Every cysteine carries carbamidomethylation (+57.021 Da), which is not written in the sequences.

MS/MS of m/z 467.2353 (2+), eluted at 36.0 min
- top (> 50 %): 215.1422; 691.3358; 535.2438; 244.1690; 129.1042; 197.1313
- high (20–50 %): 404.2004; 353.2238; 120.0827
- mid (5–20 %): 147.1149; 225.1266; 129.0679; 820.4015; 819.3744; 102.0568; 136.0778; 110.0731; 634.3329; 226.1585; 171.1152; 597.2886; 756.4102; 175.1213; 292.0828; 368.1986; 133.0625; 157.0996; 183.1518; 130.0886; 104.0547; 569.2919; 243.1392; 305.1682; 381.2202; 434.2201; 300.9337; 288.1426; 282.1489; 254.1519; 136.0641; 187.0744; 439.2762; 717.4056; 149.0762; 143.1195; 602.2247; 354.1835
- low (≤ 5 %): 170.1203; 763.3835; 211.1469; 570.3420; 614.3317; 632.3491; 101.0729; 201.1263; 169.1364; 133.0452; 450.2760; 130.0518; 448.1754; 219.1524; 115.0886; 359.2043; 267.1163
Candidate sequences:
* EIGVMCPK (0.99)
Modifications: only the fixed ones; Formula: C39H68N10O12S2; Taxon: Brochothrix thermosphacta
Peak assignments: 215.14 a2, 691.34 y6, 535.24 y4, 244.17 y2, 129.10 y1-H2O, 404.20 y3, 147.11 y1, 225.13 b2-H2O, 102.06 a1, 226.16 y2-H2O, 171.12 int. IG, 292.08 int. MC, 157.10 int. GV, 130.09 y1-NH3, 104.05 imm(M), 243.14 b2, 381.22 b4-H2O, 288.14 int. GVM, 282.15 b3-H2O, 143.12 int. IG-CO, 133.05 imm(C(cam)), 448.18 int. GVMC

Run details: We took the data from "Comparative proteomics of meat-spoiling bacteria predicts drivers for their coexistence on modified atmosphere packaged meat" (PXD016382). Sample details: material: bacterial cells; medium: meat simulation medium; time: exponential growth phase. The digestion used trypsin. Measured on Q Exactive HF-X (HCD).